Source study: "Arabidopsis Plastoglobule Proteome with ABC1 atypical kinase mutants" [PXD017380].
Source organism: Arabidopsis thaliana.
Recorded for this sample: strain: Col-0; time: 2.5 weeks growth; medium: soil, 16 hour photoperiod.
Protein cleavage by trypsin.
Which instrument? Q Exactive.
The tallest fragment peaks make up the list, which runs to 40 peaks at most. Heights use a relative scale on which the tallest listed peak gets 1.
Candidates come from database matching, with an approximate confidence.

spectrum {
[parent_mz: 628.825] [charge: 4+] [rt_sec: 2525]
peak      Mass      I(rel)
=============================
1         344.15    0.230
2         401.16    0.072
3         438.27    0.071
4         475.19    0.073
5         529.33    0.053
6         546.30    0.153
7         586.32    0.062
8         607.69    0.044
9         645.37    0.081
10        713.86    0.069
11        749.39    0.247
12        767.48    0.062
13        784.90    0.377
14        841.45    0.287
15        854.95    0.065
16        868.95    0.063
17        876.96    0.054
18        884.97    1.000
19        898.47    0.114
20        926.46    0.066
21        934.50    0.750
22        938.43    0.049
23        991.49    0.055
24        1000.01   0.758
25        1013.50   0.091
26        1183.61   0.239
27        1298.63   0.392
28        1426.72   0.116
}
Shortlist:
1. GIDDIMVSLAAKDGIDW(+31.99)LEYKK, fairly high
Explained intensity: 88%
Backbone bonds with an ion: 13 of 21
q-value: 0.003
Neutral mass: 2511.271 Da
Fragment ions:
344.15: int(IDD)
401.16: b4
438.27: y3
475.19: int(DDIM)
713.86: y11^2
749.39: y12^2
784.90: y13^2
841.45: y14^2
884.97: y15^2
898.47: y6
926.46: b9-H2O
934.50: y16^2
991.49: y17-NH3^2
1000.01: y17^2
1013.50: y7
1183.61: y9
1298.63: y10
1426.72: y11